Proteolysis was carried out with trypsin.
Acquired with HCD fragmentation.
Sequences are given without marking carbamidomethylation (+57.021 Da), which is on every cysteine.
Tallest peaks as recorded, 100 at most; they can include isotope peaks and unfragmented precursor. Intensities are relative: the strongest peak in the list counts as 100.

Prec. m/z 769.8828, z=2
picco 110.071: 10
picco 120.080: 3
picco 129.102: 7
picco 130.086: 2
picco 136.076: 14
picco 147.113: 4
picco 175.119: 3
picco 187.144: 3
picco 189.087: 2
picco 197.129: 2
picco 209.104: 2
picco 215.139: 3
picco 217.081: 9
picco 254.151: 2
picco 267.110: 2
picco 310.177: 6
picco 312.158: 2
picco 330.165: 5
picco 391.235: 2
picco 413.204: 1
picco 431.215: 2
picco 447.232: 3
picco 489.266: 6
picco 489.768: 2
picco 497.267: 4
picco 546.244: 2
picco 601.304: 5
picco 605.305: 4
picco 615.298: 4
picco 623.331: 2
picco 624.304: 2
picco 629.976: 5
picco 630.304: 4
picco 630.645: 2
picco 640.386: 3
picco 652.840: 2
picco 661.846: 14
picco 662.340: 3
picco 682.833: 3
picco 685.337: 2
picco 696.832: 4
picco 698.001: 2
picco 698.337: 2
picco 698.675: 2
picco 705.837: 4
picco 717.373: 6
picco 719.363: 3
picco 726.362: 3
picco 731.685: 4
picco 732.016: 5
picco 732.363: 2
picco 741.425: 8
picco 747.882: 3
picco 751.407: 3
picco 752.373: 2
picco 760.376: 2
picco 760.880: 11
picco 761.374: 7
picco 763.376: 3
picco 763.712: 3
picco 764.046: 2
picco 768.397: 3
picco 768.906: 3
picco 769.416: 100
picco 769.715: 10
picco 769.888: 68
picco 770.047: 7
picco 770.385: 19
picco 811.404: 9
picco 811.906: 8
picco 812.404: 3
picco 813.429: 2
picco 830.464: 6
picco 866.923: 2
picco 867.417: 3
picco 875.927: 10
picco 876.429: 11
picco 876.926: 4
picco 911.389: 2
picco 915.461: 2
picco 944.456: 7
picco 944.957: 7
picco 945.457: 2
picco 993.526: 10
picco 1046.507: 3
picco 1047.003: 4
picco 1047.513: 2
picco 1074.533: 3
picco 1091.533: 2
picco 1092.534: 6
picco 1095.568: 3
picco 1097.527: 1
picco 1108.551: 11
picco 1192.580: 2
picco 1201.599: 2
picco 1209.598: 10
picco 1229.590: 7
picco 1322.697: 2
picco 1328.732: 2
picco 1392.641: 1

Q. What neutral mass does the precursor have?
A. 1537.751 Da, the result of (m/z minus 1.00728) times 2.

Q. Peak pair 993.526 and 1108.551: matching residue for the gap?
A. Spacing 115.025 -> aspartate (D), residue mass 115.027.

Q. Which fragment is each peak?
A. immonium H (110.071), y1-H2O (129.102), y1-NH3 (130.086), immonium Y (136.076), y1 (147.113), internal LT-CO (187.144), a2 (189.087), internal LT-H2O (197.129), internal LT (215.139), b2 (217.081), y2 (310.177), b3-H2O (312.158), b3 (330.165), b4-H2O (413.204), b4 (431.215), y3 (447.232), y7(2+) (497.267), b5 (546.244), y9(2+) (605.305), b10(2+) (615.298), y10-H2O(2+) (652.840), y10(2+) (661.846), b11(2+) (696.832), y5 (717.373), y11(2+) (719.363), parent-H2O(2+) (760.880), parent-H2O(2+)+i (761.374), parent(2+) (769.888), parent(2+)+i (770.385), y6-NH3 (813.429), y6 (830.464), y7 (993.526), y8-NH3 (1091.533), b9 (1092.534), y8 (1108.551), y9-NH3 (1192.580), a10 (1201.599), y9 (1209.598), b10 (1229.590), y10 (1322.697), b11 (1392.641)

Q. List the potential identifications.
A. TDLTDYLNRHYK
Est. probability: 0.99

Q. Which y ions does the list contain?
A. y1, y2, y3, y5, y6, y7, y8, y9, y10 and y11.